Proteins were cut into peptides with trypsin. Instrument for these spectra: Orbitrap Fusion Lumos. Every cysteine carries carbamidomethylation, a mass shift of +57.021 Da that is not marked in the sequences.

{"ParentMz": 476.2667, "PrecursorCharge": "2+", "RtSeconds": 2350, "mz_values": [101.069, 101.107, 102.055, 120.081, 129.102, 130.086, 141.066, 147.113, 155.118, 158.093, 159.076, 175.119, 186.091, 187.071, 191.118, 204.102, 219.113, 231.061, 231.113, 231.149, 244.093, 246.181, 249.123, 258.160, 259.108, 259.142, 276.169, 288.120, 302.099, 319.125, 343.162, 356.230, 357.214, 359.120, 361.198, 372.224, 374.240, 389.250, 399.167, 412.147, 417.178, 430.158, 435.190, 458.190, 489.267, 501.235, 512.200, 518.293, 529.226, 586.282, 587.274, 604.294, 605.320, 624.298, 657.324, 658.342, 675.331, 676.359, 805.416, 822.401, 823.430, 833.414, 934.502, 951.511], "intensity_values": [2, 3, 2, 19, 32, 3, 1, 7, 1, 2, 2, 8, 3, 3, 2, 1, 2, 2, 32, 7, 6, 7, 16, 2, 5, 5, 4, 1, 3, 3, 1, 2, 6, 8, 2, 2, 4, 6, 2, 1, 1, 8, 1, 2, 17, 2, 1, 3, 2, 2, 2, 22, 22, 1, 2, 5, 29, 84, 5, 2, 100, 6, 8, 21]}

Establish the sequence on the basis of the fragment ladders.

The precursor, m/z 476.2667 with charge state 2+, has neutral mass 950.519 Da.

Reading from the C-terminal end, the y series starts at water plus a proton (19.018):
y1 175.119: +156.101 = R
y3 389.250: +214.131 = a gap, perhaps L/I + T
y4 518.293: +129.043 = E
y5 605.320: +87.027 = S
y7 823.430: +218.110 = a gap, perhaps A + F
What remains between the final y ion and the whole peptide (MH+)? 128.10 = K

We read the b series from the N-terminus, starting from a proton (1.007):
b2 276.169: +275.162 = a gap, perhaps F + K
b? 676.359: +400.190 = a gap (residues unknown)
From the final b ion to the whole peptide (MH+ minus water): 257.16 = a gap, perhaps E + K, or R + T

Given the precursor mass, the b ion at 276.169 and the y ion at 823.430 break bonds that are 147.07 apart: F
Given the precursor mass, the b ion at 276.169 and the y ion at 605.320 break bonds that are 71.04 apart: A
Given the precursor mass, the b ion at 676.359 and the y ion at 389.250 break bonds that are 113.08 apart: L/I
Given the precursor mass, the b ion at 676.359 and the y ion at 175.119 break bonds that are 101.06 apart: T

Answer: the peptide is KFASELTR, with calculated mass 950.519 Da. The steps do not tell L from I, so the letters chosen there are not shown by the ladders.

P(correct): 99%
Interpreted peaks:
175.119  y1
389.250  y3
518.293  y4
605.320  y5
823.430  y7
276.169  b2
676.359  b6
158.093  y1-NH3
372.224  y3-NH3
805.416  y7-H2O
258.160  b2-H2O
259.142  b2-NH3
101.107  a1
141.066  int AS-H2O
159.076  int AS
191.118  int FA-CO
219.113  int FA
288.120  int ASE
435.190  int FASE
102.055  immonium E
120.081  immonium F